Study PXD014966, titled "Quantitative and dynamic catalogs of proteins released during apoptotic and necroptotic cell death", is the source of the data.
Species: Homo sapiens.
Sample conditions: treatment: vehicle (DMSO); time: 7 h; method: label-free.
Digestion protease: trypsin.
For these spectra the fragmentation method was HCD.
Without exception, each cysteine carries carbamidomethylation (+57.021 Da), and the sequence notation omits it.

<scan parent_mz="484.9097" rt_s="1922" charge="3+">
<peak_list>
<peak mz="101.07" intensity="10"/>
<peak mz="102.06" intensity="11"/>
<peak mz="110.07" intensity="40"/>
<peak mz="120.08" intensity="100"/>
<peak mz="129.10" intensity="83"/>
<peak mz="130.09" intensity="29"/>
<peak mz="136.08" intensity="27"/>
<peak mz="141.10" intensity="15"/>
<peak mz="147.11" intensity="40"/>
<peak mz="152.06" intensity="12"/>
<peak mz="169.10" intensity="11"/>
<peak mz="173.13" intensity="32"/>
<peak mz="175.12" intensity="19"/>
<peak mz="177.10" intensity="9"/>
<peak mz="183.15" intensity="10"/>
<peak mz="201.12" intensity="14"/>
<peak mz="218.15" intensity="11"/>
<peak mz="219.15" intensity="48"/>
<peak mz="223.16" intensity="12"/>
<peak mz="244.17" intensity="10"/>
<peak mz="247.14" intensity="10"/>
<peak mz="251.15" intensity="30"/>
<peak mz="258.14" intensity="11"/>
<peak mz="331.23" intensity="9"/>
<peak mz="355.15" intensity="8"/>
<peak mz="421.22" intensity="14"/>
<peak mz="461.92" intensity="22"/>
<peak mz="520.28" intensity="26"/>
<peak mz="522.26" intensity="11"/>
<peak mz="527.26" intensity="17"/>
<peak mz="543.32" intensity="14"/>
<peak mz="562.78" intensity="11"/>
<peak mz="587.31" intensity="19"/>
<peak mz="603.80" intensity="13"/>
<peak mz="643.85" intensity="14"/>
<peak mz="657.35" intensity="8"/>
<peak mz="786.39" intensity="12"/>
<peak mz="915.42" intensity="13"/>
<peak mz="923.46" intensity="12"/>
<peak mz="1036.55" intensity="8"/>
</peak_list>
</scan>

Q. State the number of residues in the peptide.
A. Length: 11 residues.

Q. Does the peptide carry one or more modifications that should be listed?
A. Modifications to report: none.

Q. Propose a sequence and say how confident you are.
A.
#1 FVYKEEHPFEK	99%

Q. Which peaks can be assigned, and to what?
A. 102.06 is imm. E; 110.07 is imm. H; 120.08 is imm. F; 129.10 is y1-H2O; 130.09 is y1-NH3; 136.08 is imm. Y; 147.11 is y1; 219.15 is a2; 247.14 is b2; 258.14 is y2-H2O; 520.28 is y4; 522.26 is y8++; 603.80 is y9++; 915.42 is y7
Probably co-isolated: APLHLHENPDLAK (3+), giving 169.10 is b2; 218.15 is y2; 331.23 is y3; 543.32 is y5; 923.46 is y8; 1036.55 is y9